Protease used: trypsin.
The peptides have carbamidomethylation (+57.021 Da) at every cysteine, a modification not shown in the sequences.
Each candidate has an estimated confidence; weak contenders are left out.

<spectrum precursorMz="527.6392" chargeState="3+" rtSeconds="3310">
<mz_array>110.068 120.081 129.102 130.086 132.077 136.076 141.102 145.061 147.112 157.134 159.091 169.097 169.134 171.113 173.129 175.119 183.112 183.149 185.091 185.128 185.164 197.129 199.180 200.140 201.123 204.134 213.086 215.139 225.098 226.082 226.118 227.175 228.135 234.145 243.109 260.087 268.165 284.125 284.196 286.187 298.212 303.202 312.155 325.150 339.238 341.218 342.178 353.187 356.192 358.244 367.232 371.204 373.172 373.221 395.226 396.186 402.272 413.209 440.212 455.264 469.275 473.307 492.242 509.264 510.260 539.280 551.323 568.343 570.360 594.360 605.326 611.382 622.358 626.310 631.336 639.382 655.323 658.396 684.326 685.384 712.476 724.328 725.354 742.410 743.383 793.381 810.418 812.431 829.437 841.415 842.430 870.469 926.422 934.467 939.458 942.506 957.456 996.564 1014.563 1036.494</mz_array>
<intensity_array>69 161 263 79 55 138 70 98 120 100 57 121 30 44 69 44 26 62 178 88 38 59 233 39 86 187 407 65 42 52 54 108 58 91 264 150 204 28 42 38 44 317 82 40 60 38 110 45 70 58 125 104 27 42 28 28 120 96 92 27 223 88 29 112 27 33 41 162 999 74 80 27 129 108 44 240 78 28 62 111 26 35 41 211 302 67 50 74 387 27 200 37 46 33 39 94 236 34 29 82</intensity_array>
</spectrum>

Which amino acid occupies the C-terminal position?
Lysine, symbol K.

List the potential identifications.
LLNQVALSGDPAVVGK
Confidence: confident, 99%

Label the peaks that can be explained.
  129.102 y1-H2O
  130.086 y1-NH3
  147.112 y1
  199.180 a2
  204.134 y2
  227.175 b2
  260.087 SGD internal
  268.165 PAV internal
  284.125 DPA internal
  284.196 VAL internal
  303.202 y3
  341.218 b3
  342.178 NQV internal
  356.192 LNQ internal
  367.232 PAVV internal
  373.172 LSGD internal
  402.272 y4
  469.275 b4
  473.307 y5
  551.323 b5-NH3
  568.343 b5
  570.360 y6
  611.382 a6
  622.358 b6-NH3
  639.382 b6
  685.384 y7
  742.410 y8
  829.437 y9

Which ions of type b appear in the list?
b2, b3, b4, b5 and b6.

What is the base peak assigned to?
m/z 570.360 is labelled y6, which refers to the last 6 residues (PAVVGK), charge 1+.